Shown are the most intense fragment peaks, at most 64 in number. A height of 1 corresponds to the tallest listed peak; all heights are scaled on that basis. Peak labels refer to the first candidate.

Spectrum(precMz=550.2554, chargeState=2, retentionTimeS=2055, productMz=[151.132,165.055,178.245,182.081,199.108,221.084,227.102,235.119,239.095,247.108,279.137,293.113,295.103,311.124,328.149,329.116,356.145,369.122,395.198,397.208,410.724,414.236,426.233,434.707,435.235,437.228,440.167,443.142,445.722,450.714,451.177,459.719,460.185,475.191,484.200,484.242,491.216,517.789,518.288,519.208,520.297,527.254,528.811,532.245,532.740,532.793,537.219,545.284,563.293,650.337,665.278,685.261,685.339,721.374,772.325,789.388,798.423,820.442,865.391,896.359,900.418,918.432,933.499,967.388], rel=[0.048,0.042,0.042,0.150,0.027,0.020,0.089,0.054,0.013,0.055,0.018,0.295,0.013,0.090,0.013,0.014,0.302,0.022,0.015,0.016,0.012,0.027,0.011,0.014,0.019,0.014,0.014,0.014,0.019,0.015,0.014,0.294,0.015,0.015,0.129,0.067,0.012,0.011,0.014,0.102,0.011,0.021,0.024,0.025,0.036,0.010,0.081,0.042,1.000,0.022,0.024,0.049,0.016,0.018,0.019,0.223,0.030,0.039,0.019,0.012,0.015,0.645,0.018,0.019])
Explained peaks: 182.081 is y1 | 311.124 is y2 | 440.167 is y3 | 537.219 is y4 | 665.278 is y5 | 865.391 is y7 | 235.119 is b2 | 435.235 is b4 | 563.293 is b5 | 789.388 is b7 | 395.198 is b7^2 | 918.432 is b8 | 459.719 is b8^2 | 293.113 is y2-H2O | 519.208 is y4-H2O | 545.284 is b5-H2O | 900.418 is b8-H2O | 450.714 is b8-H2O^2 | 199.108 is int PE-CO | 227.102 is int PE | 356.145 is int PEE | 426.233 is int PSLQ | 484.200 is int QPEE
What it could be:
  HPSLQPEEY: firm, 99%
Theoretical neutral mass: 1098.4982 Da; Precursor mass error: -1.8 ppm; Share of listed intensity explained: 80%; Backbone bonds with an ion: 6 of 8; Protein: Protein OS-9 (OS9, Q13438); Protein positions: 247-255; Species: Homo sapiens; Stretches of unproven order: H1-P2, S3-L4

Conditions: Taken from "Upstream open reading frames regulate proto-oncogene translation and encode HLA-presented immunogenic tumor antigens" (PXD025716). The biological source of the sample is Homo sapiens. No protease digestion was performed before the peptides were measured. Tandem mass spectra were obtained by CID.